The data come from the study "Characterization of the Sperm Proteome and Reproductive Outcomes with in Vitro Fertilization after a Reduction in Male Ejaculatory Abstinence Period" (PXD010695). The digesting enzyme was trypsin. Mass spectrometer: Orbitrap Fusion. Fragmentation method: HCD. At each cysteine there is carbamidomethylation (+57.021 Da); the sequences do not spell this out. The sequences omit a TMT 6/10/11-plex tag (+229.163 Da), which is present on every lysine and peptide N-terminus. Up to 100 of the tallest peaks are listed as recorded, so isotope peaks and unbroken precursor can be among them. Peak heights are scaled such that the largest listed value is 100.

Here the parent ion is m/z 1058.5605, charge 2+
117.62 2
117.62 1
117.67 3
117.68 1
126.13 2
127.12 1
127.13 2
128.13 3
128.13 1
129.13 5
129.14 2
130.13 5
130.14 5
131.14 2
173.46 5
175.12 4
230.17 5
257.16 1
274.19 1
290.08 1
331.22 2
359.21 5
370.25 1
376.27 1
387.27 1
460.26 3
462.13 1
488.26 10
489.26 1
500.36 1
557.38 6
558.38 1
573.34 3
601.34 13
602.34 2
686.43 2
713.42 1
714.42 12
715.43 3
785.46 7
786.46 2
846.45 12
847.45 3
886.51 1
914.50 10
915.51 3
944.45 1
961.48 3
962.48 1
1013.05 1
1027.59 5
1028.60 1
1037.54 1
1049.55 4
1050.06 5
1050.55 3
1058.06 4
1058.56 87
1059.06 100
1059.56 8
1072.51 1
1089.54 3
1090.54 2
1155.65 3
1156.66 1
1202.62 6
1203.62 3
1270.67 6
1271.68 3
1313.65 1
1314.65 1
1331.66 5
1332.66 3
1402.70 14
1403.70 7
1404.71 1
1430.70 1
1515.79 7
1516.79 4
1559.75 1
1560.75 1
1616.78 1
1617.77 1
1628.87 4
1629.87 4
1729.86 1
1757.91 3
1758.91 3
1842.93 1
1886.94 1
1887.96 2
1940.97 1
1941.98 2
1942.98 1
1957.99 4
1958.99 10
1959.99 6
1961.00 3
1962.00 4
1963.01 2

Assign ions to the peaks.
175.12  y1
274.19  y2
387.27  y3
500.36  y4
557.38  y5
686.43  y6
846.45  y7
961.48  y8
1089.54  y9
1202.62  y10
1331.66  y11
1402.70  y12
1515.79  y13
1628.87  y14
1757.91  y15
359.21  b1
488.26  b2
601.34  b3
714.42  b4
785.46  b5
914.50  b6
1027.59  b7
1155.65  b8
1270.67  b9
1430.70  b10
1559.75  b11
1616.78  b12
1729.86  b13
1842.93  b14
257.16  y2-NH3
370.25  y3-NH3
944.45  y8-NH3
1072.51  y9-NH3
1313.65  y11-H2O
331.22  a1
460.26  a2
573.34  a3
886.51  a6
1049.55  precursor-H2O++
1050.06  precursor-NH3++
1058.56  precursor++
290.08  CE internal
462.13  DCEG internal
230.17  cleaved tag
126.13  tag reporter
127.12  tag reporter
127.13  tag reporter
128.13  tag reporter
128.13  tag reporter
129.13  tag reporter
129.14  tag reporter
130.13  tag reporter
130.14  tag reporter
131.14  tag reporter
489.26  b2 isotope
558.38  y5 isotope
602.34  b3 isotope
715.43  b4 isotope
786.46  b5 isotope
847.45  y7 isotope
915.51  b6 isotope
962.48  y8 isotope
1028.60  b7 isotope
1050.55  precursor-NH3++ isotope
1059.06  precursor++ isotope
1059.56  precursor++ 2nd isotope
1090.54  y9 isotope
1156.66  b8 isotope
1203.62  y10 isotope
1271.68  b9 isotope
1314.65  y11-H2O isotope
1332.66  y11 isotope
1403.70  y12 isotope
1404.71  y12 2nd isotope
1516.79  y13 isotope
1560.75  b11 isotope
1629.87  y14 isotope
1758.91  y15 isotope

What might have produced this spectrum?
EELIAELQDCEGLIVR
Match confidence: 99%
Next best: none found

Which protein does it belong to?
D-3-phosphoglycerate dehydrogenase (PHGDH, O43175), residues 39 to 54.

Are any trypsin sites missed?
Missed sites: 0.

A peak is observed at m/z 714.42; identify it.
Ion: b4. m/z: 714.42. Corresponds to the first 4 residues (EELI), charge 1+.

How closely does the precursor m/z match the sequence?
The mass error is -1.0 ppm, as the calculated m/z is 1058.5615.